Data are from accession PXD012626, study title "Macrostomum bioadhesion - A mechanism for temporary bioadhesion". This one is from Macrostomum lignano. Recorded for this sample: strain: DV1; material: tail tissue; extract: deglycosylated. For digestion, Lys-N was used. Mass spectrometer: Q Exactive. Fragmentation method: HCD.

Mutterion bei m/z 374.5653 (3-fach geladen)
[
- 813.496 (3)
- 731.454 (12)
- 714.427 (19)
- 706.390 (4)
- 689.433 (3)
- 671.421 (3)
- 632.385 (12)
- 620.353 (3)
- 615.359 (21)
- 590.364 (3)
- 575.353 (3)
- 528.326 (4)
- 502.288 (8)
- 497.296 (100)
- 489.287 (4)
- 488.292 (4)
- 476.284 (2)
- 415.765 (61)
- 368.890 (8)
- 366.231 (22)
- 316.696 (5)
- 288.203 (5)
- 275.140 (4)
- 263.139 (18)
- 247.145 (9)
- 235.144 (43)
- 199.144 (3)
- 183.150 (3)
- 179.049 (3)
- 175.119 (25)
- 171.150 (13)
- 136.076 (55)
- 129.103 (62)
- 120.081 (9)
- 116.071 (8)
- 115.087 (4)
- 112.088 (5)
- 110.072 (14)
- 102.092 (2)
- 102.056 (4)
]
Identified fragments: 175.119 is y1 +R; 288.203 is y2 +I; 632.385 is y5 +STR; 316.696 is y5^2; 731.454 is y6 +V; 366.231 is y6^2; 415.765 is y7^2 +V; 497.296 is y8^2 +Y; 528.326 is y4-17; 615.359 is y5-17; 714.427 is y6-17; 813.496 is y7-17; 488.292 is y8-18^2; 275.140 is b2-17; 368.890 is parent-17^3; 171.150 is int(VV-28); 199.144 is int(VV); 235.144 is int(YV-28); 263.139 is int(YV); 112.088 is immonium R-17; 136.076 is immonium Y
Best candidate: KYVVSTRIR [almost certain]
Mods: none
Mass error: +2.1 ppm
Explained intensity: 75%
Cleavages seen: 6 of 8
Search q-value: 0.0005
Precursor neutral mass: 1120.674 Da
Order taken from the database: S5-R7